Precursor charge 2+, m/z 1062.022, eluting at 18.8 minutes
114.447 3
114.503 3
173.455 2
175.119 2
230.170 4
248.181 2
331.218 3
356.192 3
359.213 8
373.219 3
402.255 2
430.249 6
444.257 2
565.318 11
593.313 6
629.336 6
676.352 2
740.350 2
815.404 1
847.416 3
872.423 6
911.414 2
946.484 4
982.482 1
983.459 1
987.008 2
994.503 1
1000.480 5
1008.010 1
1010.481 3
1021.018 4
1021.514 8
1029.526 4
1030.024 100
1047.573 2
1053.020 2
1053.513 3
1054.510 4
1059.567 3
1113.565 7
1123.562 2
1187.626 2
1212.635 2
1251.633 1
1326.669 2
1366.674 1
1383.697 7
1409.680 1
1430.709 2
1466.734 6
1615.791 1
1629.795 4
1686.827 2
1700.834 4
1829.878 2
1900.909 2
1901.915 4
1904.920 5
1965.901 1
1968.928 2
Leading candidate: (tmt)-EAYM(ox)GNVLQGGEGQAPTR
Posterior probability: 0.99
Elemental formula: C86[13C]4H144N25[15N]O31S
Calculated monoisotopic mass: 2122.0316 Da
Share of listed intensity explained: 82%
Cleavages seen: 14 of 17
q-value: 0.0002
Protein's organism: Homo sapiens
Observed mass: 2122.029 Da
Stretches of unproven order: G11-E12, G13-Q14, P16-T17
Assigned peaks: parent-CH4SO++ = 1030.024 | a3+ = 565.318 | b1+ = 359.213 | y11+ = 1113.565 | y14+ = 1383.697 | b2+ = 430.249 | y15-CH4SO+ = 1466.734 | y9+ = 872.423 | b3+ = 593.313 | y6+ = 629.336 | y10+ = 1000.480 | y17-CH4SO+ = 1700.834 | b7-CH4SO+ = 946.484 | y16-CH4SO+ = 1629.795 | cleaved tag = 230.170 | b8-CH4SO+ = 1059.567 | parent-NH3++ = 1053.513 | y3-NH3+ = 356.192 | b6-CH4SO+ = 847.416 | y3+ = 373.219 | b7+ = 1010.481 | a1+ = 331.218 | a2+ = 402.255 | y12+ = 1212.635 | b4-CH4SO+ = 676.352 | b9-CH4SO+ = 1187.626 | b8+ = 1123.562 | b6+ = 911.414 | y4+ = 444.257 | parent-H2O++ = 1053.020 | b12-CH4SO+ = 1430.709 | b16-H2O+ = 1829.878 | b4+ = 740.350 | b15-CH4SO+ = 1686.827 | y13+ = 1326.669 | y1+ = 175.119 | y14-NH3+ = 1366.674 | b9+ = 1251.633 | b14-CH4SO+ = 1615.791 | y8+ = 815.404 | a7+ = 982.482 | y10-NH3+ = 983.459

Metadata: Sampled organism(s): Homo sapiens. Conditions of this sample: material: sperm from semen; clinical group: normal. Digestion enzyme: trypsin. Run on Orbitrap Fusion, fragmented with HCD.